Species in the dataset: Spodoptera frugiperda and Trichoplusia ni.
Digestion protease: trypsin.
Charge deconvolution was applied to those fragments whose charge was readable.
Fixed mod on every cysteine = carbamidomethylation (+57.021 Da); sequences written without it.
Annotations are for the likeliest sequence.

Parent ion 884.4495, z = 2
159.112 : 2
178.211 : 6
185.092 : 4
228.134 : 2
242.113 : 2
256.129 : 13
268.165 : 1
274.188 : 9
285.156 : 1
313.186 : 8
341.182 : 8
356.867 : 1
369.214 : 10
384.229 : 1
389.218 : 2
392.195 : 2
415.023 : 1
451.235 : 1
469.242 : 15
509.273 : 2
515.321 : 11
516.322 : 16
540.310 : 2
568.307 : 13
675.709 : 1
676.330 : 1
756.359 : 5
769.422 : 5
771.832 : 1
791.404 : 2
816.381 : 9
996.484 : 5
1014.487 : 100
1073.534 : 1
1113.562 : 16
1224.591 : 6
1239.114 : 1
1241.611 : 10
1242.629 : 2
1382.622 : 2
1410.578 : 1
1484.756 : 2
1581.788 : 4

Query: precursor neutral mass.
The m/z less the proton mass (1.00728), all multiplied by 2, is 1766.884 Da.

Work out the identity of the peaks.
y2+ +VR 274.19, y3+ +D 389.22, y7+ 816.38, y9+ +PT 1014.49, y10+ +V 1113.56, y11+ +Q 1241.61, y14+ +SGV 1484.76, y15+ +P 1581.79, y15++ 791.40, y9-H2O+ 996.48, y11-NH3+ 1224.59, b6-H2O+ 509.27, a2+ 159.11, internal PS 185.09, internal VQ 228.13, internal PSG 242.11, internal GVQ 285.16, internal VPSG 341.18, internal PSGVQ 469.24, internal PSGVQV 568.31

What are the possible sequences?
SVPSGVQVPTPSQDDVR [99%]

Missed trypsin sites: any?
None were missed.

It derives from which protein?
General vesicular transport factor p115 (LOC113503674, A0A7E5WLG2, Trichoplusia ni), residues 716 to 732.